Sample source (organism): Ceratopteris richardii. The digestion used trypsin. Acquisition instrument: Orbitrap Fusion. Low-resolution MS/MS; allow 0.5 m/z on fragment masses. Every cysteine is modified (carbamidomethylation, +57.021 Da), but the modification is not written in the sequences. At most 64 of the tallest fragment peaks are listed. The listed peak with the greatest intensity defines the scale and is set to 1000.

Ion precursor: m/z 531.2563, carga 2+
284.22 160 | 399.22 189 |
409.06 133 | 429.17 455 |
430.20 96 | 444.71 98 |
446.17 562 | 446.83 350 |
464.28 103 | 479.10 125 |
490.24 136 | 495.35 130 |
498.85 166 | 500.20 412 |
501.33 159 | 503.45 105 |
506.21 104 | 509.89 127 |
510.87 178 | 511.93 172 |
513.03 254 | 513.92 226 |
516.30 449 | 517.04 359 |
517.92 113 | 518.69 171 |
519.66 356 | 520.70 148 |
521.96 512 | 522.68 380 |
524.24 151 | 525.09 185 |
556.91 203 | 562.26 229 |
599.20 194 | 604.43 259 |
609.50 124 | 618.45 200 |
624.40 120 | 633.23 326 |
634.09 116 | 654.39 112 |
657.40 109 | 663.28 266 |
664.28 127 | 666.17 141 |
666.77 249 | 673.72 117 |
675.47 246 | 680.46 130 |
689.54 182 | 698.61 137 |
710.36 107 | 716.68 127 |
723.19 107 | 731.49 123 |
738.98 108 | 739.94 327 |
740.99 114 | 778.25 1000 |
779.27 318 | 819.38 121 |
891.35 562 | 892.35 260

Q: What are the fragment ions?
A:
y3 429.17
y4 500.20
y5 663.28
y6 778.25
y7 891.35
y7(2+) 446.17
b3 284.22
b4 399.22
b5 562.26
b6 633.23
b7 819.38
precursor-H2O(2+) 521.96
y3 13C 430.20
y4 13C 501.33
b6 13C 634.09
y5 13C 664.28
y6 13C 779.27
y7 13C 892.35

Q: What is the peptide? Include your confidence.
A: GLIDYAWSH
Reliability: confident, 99%
Other possibilities: none close

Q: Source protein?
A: Carboxypeptidase (KP509_32G019800, A0A8T2QSY2), residues 246 to 254.